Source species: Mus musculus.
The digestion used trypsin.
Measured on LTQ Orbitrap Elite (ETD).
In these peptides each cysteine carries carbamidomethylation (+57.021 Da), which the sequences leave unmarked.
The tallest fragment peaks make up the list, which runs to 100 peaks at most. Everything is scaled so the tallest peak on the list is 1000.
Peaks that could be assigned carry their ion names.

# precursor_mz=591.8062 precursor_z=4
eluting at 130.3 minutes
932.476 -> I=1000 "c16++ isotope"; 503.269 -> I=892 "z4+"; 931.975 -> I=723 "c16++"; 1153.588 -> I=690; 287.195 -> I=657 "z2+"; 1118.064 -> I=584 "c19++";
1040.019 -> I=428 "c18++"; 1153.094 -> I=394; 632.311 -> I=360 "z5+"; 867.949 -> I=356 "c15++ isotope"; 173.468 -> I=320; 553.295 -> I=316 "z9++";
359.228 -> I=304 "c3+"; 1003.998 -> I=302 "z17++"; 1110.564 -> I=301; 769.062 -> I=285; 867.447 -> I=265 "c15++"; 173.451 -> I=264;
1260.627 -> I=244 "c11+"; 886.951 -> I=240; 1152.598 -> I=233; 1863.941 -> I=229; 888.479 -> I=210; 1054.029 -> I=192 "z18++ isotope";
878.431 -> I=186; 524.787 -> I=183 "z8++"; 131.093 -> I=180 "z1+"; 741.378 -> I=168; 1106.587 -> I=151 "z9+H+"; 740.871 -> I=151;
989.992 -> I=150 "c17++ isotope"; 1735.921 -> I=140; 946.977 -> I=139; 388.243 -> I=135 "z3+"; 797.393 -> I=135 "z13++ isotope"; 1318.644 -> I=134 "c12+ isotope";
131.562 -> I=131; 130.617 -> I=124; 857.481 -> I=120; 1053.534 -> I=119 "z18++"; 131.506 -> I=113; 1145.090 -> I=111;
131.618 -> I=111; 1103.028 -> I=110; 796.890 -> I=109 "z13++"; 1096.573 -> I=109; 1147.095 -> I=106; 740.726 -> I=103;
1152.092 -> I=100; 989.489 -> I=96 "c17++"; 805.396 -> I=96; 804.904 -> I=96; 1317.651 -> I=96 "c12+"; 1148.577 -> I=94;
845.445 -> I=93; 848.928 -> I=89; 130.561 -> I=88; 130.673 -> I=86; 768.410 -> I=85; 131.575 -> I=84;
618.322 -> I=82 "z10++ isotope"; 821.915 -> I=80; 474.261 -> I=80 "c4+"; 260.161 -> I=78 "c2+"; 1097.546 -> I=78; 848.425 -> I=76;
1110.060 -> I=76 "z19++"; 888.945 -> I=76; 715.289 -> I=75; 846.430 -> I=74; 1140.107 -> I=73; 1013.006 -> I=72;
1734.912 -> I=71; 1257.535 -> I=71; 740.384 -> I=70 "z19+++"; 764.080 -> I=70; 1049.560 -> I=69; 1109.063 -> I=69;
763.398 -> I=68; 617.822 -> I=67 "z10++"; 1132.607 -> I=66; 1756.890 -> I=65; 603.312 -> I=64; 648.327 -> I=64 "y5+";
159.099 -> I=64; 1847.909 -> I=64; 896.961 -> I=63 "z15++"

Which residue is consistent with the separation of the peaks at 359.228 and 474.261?
The peaks are 115.033 apart, matching aspartate (D) with residue mass 115.027.

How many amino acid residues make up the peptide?
It has 20 residues.

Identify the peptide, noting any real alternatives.
1. EIVDVISQTEEGFIREDTRK (secure, 99%)